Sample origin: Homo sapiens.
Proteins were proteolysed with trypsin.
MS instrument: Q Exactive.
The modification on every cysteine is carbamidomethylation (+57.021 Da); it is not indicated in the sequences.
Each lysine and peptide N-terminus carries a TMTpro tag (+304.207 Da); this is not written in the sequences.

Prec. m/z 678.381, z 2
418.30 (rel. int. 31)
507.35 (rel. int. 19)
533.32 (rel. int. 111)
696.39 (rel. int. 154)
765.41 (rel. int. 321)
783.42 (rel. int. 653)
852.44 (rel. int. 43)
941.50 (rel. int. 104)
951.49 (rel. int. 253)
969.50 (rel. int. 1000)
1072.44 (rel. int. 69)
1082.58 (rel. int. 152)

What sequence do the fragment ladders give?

In neutral form, the 2+ precursor at m/z 678.381 has a mass of 1354.747 Da.

From the N-terminus, the b series, with one proton (1.007) as its origin:
b1 418.30: +417.29 = L/I with the terminal +304.21
b2 533.32: +115.02 = D
b3 696.39: +163.07 = Y
b4 783.42: +87.03 = S
b5 969.50: +186.08 = W
b6 1082.58: +113.08 = L/I
From the end of the b ladder to the whole peptide (MH+, less water): 255.16 = a gap (could be R + V, in either order)

The steps fix LDYSWL[gap 255.16], where a mass stands for residues that they leave open. Leu and Ile weigh the same, so both are written L.

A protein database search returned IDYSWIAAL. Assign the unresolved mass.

255.16 Da is AAL, whose residues add up to 255.158.
Total: 1354.746 Da calculated, 1354.747 Da from the precursor.

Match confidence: 0.99
Fragment matches: b1 = 418.30 | b2 = 533.32 | b3 = 696.39 | b4-H2O = 765.41 | b4 = 783.42 | a5 = 941.50 | b5-H2O = 951.49 | b5 = 969.50 | b6 = 1082.58